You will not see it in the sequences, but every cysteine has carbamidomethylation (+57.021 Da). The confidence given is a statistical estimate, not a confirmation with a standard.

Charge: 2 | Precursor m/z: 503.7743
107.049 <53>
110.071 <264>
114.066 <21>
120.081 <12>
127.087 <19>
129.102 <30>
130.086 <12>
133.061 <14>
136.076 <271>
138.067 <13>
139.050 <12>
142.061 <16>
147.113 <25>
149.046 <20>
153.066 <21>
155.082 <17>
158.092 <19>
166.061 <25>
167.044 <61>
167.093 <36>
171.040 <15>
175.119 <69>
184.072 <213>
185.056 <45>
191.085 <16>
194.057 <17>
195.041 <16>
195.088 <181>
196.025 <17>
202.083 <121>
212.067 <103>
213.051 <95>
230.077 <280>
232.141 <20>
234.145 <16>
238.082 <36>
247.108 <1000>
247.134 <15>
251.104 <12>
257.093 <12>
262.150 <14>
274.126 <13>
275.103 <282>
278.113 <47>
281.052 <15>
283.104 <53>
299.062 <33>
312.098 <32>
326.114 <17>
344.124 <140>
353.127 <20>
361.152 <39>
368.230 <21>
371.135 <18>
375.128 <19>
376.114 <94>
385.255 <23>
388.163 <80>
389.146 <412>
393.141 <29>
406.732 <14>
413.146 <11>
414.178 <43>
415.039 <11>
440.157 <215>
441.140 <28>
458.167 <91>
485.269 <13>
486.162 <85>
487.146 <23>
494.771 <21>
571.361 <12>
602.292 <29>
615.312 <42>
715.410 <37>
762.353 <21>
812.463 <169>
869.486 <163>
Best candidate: HGPGSSVPLR (99%)
Mods: none
Share of listed intensity explained: 18%
Precursor neutral mass: 1005.534 Da
Identified fragments:
imm H 110.071
b_2 195.088
y_8 812.463
y_9 869.486
y_1 175.119
y_7 715.410
a_2 167.093
y_3 385.255
y_3-NH3 368.230
precursor-H2O++ 494.771
y_1-NH3 158.092
y_8++ 406.732
y_5 571.361

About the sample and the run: The origin of the sample is Bombyx mori. Experimental condition: material: whole animal; time: egg, freshly laid (white); stage: egg. Digestion protease: trypsin. Acquired on Orbitrap Exploris 480 with HCD.